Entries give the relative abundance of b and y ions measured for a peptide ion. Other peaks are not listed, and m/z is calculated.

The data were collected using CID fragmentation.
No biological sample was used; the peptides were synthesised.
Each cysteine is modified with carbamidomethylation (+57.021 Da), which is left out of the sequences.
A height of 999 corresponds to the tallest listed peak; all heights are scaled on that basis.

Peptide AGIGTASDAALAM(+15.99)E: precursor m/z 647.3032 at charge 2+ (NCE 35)
mz:242.150 int:69 "b3"
mz:295.096 int:620 "y2"
mz:299.171 int:34 "b4"
mz:366.133 int:517 "y3"
mz:400.219 int:69 "b5"
mz:471.256 int:103 "b6"
mz:479.217 int:517 "y4"
mz:550.254 int:276 "y5"
mz:558.288 int:379 "b7"
mz:621.291 int:344 "y6"
mz:673.315 int:103 "b8"
mz:736.318 int:103 "y7"
mz:744.352 int:207 "b9"
mz:815.389 int:517 "b10"
mz:823.350 int:138 "y8"
mz:894.387 int:103 "y9"
mz:928.473 int:861 "b11"
mz:999.511 int:999 "b12"
mz:1052.456 int:69 "y11"
mz:1146.546 int:138 "b13"

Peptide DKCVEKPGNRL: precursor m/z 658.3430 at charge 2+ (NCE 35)
mz:244.129 int:30 "b2"
mz:402.246 int:20 "y3"
mz:404.160 int:80 "b3"
mz:456.767 int:20 "y8++"
mz:459.267 int:40 "y4"
mz:503.228 int:100 "b4"
mz:514.745 int:20 "b9++"
mz:536.782 int:509 "y9++"
mz:556.320 int:809 "y5"
mz:592.796 int:210 "b10++"
mz:600.830 int:999 "y10++"
mz:632.271 int:200 "b5"
mz:684.415 int:330 "y6"
mz:760.366 int:190 "b6"
mz:813.458 int:270 "y7"
mz:912.526 int:210 "y8"
mz:914.440 int:50 "b8"
mz:1072.557 int:120 "y9"

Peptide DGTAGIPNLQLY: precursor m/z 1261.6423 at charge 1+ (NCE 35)
mz:726.342 int:10 "b8"
mz:747.404 int:999 "y6"
mz:839.426 int:80 "b9"
mz:860.488 int:30 "y7"
mz:917.509 int:70 "y8"
mz:967.484 int:100 "b10"
mz:988.546 int:40 "y9"
mz:1080.568 int:250 "b11"
mz:1089.594 int:20 "y10"
mz:1146.615 int:30 "y11"

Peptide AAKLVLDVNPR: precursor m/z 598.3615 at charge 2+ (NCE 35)
mz:242.168 int:40 "b5++"
mz:271.176 int:70 "b3"
mz:272.172 int:110 "y2"
mz:356.224 int:30 "b7++"
mz:357.201 int:10 "y6++"
mz:384.261 int:430 "b4"
mz:386.215 int:150 "y3"
mz:405.758 int:20 "b8++"
mz:462.779 int:20 "b9++"
mz:483.329 int:509 "b5"
mz:485.283 int:549 "y4"
mz:511.306 int:30 "b10++"
mz:527.324 int:579 "y9++"
mz:562.843 int:130 "y10++"
mz:711.440 int:200 "b7"
mz:713.394 int:909 "y6"
mz:810.508 int:110 "b8"
mz:812.462 int:999 "y7"
mz:924.551 int:80 "b9"
mz:925.547 int:589 "y8"
mz:1053.641 int:10 "y9"

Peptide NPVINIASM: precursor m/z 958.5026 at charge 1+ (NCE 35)
mz:311.171 int:107 "b3"
mz:424.255 int:250 "b4"
mz:535.254 int:71 "y5"
mz:538.298 int:250 "b5"
mz:648.339 int:107 "y6"
mz:651.382 int:999 "b6"
mz:722.420 int:571 "b7"
mz:809.452 int:749 "b8"
mz:844.460 int:107 "y8"